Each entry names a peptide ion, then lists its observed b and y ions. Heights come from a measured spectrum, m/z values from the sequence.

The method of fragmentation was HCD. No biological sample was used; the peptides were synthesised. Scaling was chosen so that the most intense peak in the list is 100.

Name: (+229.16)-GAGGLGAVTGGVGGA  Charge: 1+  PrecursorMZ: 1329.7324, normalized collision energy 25
287.192 3 b1
358.229 8 b2
415.250 7 b3
472.272 7 b4
518.257 7 y7
585.356 32 b5
617.325 3 y8
642.377 12 b6
713.414 42 b7
745.384 2 y10
812.483 100 b8
913.530 55 b9
915.489 4 y12
970.552 24 b10
972.511 8 y13
1027.573 30 b11
1043.548 6 y14
1126.642 84 b12
1183.663 21 b13
1240.685 22 b14

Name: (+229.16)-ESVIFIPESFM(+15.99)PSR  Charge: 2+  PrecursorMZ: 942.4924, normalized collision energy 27
175.119 12 y1
359.213 74 b1
446.245 37 b2
506.239 2 y4
545.313 86 b3
653.308 2 y5
658.397 68 b4
740.340 19 y6
805.466 65 b5
918.550 100 b6
966.435 55 y8
1079.519 10 y9
1144.645 8 b8
1226.587 12 y10
1339.672 7 y11
1438.740 2 y12
1525.772 4 y13

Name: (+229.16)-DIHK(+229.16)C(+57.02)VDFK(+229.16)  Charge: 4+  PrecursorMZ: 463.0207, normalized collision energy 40
298.174 28 b3++
318.204 11 b4+++
345.197 100 b1
369.223 1 y4++
371.548 8 b5+++
376.276 61 y1
442.913 4 b7+++
458.281 89 b2
464.600 1 y7+++
476.803 30 b4++
491.936 1 b8+++
523.344 52 y2
556.818 5 b5++
595.340 12 b3
606.352 2 b6++
627.868 8 y6++
638.371 36 y3
663.866 6 b7++
737.440 8 y4
897.470 7 y5

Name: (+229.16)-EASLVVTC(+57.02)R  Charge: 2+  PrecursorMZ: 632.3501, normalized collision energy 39
175.119 100 y1
335.150 16 y2
359.213 61 b1
430.250 24 b2
436.197 13 y3
517.282 40 b3
535.266 12 y4
630.366 82 b4
634.334 11 y5
729.434 74 b5
747.418 7 y6
828.503 23 b6
834.450 12 y7
905.487 26 y8
929.551 6 b7

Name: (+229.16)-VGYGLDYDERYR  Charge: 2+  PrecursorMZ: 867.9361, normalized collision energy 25
175.119 12 y1
329.239 12 b1
338.182 10 y2
386.260 5 b2
494.283 17 y3
549.323 8 b3
623.326 78 y4
699.349 3 b10++
703.820 6 y11++
719.429 3 b5
738.353 4 y5
780.880 17 b11++
834.456 100 b6
901.416 70 y6
997.519 3 b7
1016.443 3 y7
1112.546 54 b8
1241.589 8 b9
1560.753 3 b11

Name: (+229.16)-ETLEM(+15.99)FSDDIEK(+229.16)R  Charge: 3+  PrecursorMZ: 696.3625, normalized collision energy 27
175.119 17 y1
266.692 56 y2++
331.213 6 y3++
359.213 15 b1
387.755 100 y4++
445.269 81 y5++
460.260 5 b2
502.782 4 y6++
532.377 2 y2
546.298 3 y7++
573.345 9 b3
619.833 6 y8++
693.350 12 y9++
702.387 19 b4
757.872 2 y10++
774.503 2 y4
814.414 5 y11++
849.423 8 b5
864.937 11 y12++
956.984 16 b12++
996.491 3 b6
1198.550 15 b8
1313.577 16 b9
1555.703 4 b11

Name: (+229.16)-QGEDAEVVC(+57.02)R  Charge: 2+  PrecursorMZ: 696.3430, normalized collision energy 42
175.119 48 y1
335.150 15 y2
358.229 28 b1
415.250 8 b2
434.218 11 y3
533.286 34 y4
544.293 15 b3
659.320 64 b4
662.329 6 y5
730.357 34 b5
733.366 78 y6
848.393 14 y7
859.399 100 b6
958.468 32 b7
977.436 3 y8
1034.457 24 y9
1057.536 7 b8

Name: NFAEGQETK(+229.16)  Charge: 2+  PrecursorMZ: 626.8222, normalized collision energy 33
262.119 100 b2
333.156 73 b3
367.716 2 y4++
376.276 40 y1
396.227 3 y5++
460.748 2 y6++
462.198 14 b4
477.323 73 y2
496.267 7 y7++
519.220 4 b5
569.801 2 y8++
606.366 70 y3
647.278 3 b6
734.425 23 y4
776.321 1 b7
791.446 98 y5
920.489 53 y6
991.526 39 y7